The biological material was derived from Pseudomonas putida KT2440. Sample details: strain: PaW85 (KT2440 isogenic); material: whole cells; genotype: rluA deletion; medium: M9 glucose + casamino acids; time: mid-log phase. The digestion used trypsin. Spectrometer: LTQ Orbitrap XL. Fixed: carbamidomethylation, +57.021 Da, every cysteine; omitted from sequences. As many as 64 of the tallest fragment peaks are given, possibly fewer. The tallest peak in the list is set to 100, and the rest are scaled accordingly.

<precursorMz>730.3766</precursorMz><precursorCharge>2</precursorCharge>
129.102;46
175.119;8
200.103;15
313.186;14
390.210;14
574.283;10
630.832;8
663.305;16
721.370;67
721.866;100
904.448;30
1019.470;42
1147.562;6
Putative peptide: QALKDGALSADSQR
P(correct): 99%
PTMs: none | Mass error: -2.8 ppm | Matched intensity: 88% | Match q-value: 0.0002 | Taxon: Pseudomonas putida | Order not shown by the fragments: Q1-A2, G6-L8, S9-D11, S12-Q13
Labelled peaks: 721.866 [parent-NH3 2+], 721.370 [parent-H2O 2+], 1019.470 [y10], 904.448 [y9], 663.305 [y6], 200.103 [b2], 313.186 [b3], 390.210 [y3], 574.283 [y11 2+], 175.119 [y1], 630.832 [y12 2+], 1147.562 [y11]